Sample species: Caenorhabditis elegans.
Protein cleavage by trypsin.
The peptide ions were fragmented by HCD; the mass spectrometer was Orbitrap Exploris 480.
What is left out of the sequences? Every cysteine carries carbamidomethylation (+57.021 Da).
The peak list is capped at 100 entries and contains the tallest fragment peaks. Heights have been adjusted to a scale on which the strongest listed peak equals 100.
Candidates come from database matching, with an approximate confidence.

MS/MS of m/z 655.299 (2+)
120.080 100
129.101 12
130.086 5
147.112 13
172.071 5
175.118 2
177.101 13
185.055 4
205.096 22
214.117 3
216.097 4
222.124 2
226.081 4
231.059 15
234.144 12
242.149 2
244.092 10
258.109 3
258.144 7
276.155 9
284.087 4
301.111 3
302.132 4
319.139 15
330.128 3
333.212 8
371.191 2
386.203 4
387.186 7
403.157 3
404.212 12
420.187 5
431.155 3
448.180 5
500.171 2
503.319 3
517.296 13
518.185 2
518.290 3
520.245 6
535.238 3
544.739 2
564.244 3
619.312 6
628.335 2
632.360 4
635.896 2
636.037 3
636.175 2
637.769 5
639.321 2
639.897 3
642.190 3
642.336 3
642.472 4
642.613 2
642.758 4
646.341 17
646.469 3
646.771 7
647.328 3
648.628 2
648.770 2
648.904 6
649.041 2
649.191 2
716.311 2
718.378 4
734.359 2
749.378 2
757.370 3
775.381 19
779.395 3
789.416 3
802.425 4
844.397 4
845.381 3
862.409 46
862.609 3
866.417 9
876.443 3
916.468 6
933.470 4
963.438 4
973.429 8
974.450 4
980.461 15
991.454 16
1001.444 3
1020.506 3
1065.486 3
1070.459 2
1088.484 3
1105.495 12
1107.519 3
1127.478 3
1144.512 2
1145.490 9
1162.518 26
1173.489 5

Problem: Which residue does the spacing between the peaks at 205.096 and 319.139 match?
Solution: Difference 114.043, in line with asparagine (N) (residue mass 114.043).

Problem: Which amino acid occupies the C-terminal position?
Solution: Lysine [K].

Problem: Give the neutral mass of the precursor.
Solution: That works out to 1308.583 Da: (m/z − 1.00728) × 2.

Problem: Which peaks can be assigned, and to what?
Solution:
m/z 120.080: imm. F
m/z 862.409: y7
m/z 1162.518: y10
m/z 205.096: b2
m/z 775.381: y6
m/z 646.341: y5
m/z 991.454: y8
m/z 319.139: b3
m/z 177.101: a2
m/z 147.112: y1
m/z 517.296: y4
m/z 1105.495: y9
m/z 129.101: y1-H2O
m/z 404.212: y3
m/z 244.092: NE internal
m/z 276.155: y2
m/z 258.144: y2-H2O
m/z 387.186: y3-NH3
m/z 448.180: b4
m/z 420.187: a4
m/z 130.086: y1-NH3
m/z 172.071: GN internal
m/z 216.097: NE-CO internal
m/z 386.203: y3-H2O
m/z 844.397: y7-H2O
m/z 226.081: NE-H2O internal
m/z 301.111: GNE internal
m/z 757.370: y6-H2O
m/z 431.155: b4-NH3
m/z 845.381: y7-NH3
m/z 258.109: QE internal
m/z 1144.512: y10-H2O
m/z 371.191: ELQ internal
m/z 544.739: y9-NH3^2+
m/z 518.185: b5-NH3
m/z 242.149: LQ internal

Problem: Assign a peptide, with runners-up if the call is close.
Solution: FGNESEELQEK (99%)

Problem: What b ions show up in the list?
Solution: b2, b3 and b4.